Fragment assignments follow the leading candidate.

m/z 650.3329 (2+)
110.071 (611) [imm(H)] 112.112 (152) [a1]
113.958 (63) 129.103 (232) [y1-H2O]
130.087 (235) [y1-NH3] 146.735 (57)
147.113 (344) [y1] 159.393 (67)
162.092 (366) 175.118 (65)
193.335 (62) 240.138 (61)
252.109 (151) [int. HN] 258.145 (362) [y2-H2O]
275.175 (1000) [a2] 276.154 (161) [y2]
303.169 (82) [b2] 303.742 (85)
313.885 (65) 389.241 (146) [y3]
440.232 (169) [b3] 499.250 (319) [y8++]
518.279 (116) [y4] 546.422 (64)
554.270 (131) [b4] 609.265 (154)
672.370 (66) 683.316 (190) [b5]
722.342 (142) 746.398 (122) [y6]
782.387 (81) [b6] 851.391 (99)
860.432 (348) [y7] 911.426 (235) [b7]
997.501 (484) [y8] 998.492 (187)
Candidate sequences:
1) [Delta:H(2)C(2)]-LYHNEVEIEK - 0.90
PTMs: an acetaldehyde adduct on the N-terminus
Theoretical neutral mass: 1298.6507 Da
Intensity explained: 78%
Cleavages seen: 8 of 9
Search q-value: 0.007
Source protein: Structural maintenance of chromosomes protein 1A (SMC1A, Q14683)
Protein positions: 228-237
Measured neutral mass: 1298.651 Da

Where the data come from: Species of origin: Homo sapiens. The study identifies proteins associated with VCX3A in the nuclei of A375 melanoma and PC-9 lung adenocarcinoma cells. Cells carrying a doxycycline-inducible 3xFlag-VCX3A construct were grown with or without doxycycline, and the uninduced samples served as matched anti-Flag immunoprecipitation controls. The enzyme used for digestion was trypsin. Mass spectrometer: Q Exactive HF. Fragmentation method: HCD.